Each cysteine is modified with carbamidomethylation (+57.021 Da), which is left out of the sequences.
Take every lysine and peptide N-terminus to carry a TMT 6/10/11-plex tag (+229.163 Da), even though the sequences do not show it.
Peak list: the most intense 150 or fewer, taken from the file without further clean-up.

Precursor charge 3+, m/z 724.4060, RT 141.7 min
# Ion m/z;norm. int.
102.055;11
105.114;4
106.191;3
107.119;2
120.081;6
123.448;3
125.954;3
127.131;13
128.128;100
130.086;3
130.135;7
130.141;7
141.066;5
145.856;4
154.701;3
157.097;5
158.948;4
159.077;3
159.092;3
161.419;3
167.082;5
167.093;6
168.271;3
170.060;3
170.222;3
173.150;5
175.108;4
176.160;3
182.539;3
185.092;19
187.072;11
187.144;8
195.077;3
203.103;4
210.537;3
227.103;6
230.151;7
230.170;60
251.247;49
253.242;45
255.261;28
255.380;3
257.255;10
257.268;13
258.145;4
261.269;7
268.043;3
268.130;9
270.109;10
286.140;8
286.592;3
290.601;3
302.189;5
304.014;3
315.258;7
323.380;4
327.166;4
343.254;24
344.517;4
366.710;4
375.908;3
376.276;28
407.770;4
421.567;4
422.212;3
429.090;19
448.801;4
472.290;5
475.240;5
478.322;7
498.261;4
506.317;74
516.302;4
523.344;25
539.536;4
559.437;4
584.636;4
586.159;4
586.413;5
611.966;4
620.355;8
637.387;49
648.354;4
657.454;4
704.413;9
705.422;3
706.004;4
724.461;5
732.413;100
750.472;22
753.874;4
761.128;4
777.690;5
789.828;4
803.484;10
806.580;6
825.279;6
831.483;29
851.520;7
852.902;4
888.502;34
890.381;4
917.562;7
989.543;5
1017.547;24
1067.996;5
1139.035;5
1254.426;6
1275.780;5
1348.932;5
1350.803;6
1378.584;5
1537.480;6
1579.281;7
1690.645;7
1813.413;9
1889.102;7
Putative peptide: LYPEVGETTTTLNFK
P(correct): 0.99
Elemental formula: C94[13C]8H161N19[15N]2O30; Bond coverage: 11 of 14; Source protein: Apolipoprotein Bb, tandem duplicate 2 (A0A3Q2C8H7); Protein's organism: Cyprinodon variegatus; Measured neutral mass: 2170.196 Da
Interpreted peaks:
mz,ion
102.055,imm. E
120.081,imm. F
127.131,tag reporter
128.128,tag reporter
130.135,tag reporter
130.141,tag reporter
157.097,int(VG)
159.077,int(GE-28)
175.108,int(TT-28)
185.092,int(TT-18)
187.072,int(GE)
203.103,int(TT)
227.103,int(PE)
230.170,intact tag
268.130,int(EVG-18)
286.140,int(EVG)
315.258,a1
343.254,b1
376.276,y1
478.322,a2
506.317,b2
523.344,y2
620.355,y3-17
637.387,y3
704.413,a4
705.422,a4 isotope
732.413,b4
750.472,y4
803.484,a5
831.483,b5
851.520,y5
888.502,b6
1017.547,b7

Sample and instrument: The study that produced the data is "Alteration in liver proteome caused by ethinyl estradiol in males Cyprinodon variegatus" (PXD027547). The biological material was derived from Cyprinodon variegatus. Sample details: run type: fraction series; material: liver; sex: male; TMT mix: 5 ethinyl estradiol 100 ng/L pools and 5 solvent control (DMSO) pools; time: 7 days exposure. The digest was prepared with trypsin. Instrument | LTQ Orbitrap Elite.